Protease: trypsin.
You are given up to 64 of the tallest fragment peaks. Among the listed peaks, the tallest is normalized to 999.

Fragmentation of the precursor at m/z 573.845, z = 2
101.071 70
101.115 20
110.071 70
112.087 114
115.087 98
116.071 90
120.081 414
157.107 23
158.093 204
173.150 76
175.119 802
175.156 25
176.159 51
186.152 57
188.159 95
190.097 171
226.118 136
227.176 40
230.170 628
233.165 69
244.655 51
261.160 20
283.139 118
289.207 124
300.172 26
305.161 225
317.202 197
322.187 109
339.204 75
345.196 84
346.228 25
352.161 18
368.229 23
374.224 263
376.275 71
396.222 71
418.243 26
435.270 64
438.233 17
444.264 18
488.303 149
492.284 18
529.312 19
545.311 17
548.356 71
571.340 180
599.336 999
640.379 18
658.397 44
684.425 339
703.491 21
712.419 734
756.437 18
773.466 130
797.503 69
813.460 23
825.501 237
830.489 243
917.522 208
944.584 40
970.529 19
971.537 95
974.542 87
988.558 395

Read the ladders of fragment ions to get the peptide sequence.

Precursor (2+) at m/z 573.845: neutral mass 1145.675 Da.

y ladder (C-terminus first), start = water + proton (19.018):
y1 175.119: +156.101 = R
y2 322.187: +147.068 = F
y3 435.270: +113.083 = L/I
y4 548.356: +113.086 = L/I
y6 773.466: +225.110 = a mass that would fit P + Q
y7 830.489: +57.023 = G
What is left from the last y ion to MH+: 316.19 = S with the terminal +229.16

We read the b series from the N-terminus, starting from a proton (1.007):
b1 317.202: +316.195 = S with the terminal +229.16
b2 374.224: +57.022 = G
b4 599.336: +225.112 = a mass that would fit P + Q
b5 712.419: +113.083 = L/I
b6 825.501: +113.082 = L/I
Subtracting water and the last b ion from MH+: 303.17 = a mass that would fit F + R

What the steps support is [+229.1629]-SG<225.112>LLFR; they leave the rest open. Read L as L or I.

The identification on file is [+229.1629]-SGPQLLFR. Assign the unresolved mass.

Gap 225.112 -> PQ (225.111)
Its calculated mass is 1145.676 Da, and the precursor gives 1145.675.

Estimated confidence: secure, 99%
Fragment annotation:
175.12: y1+
322.19: y2+
435.27: y3+
548.36: y4+
773.47: y6+
830.49: y7+
317.20: b1+
374.22: b2+
599.34: b4+
712.42: b5+
825.50: b6+
157.11: y1-H2O+
158.09: y1-NH3+
305.16: y2-NH3+
418.24: y3-NH3+
756.44: y6-NH3+
813.46: y7-NH3+
289.21: a1+
346.23: a2+
571.34: a4+
684.43: a5+
797.50: a6+
226.12: internal PQ
227.18: internal LL
233.17: internal LF-CO
261.16: internal LF
283.14: internal GPQ
339.20: internal PQL
396.22: internal GPQL
101.07: imm(Q)
112.09: imm(R-NH3)
120.08: imm(F)
230.17: tag ion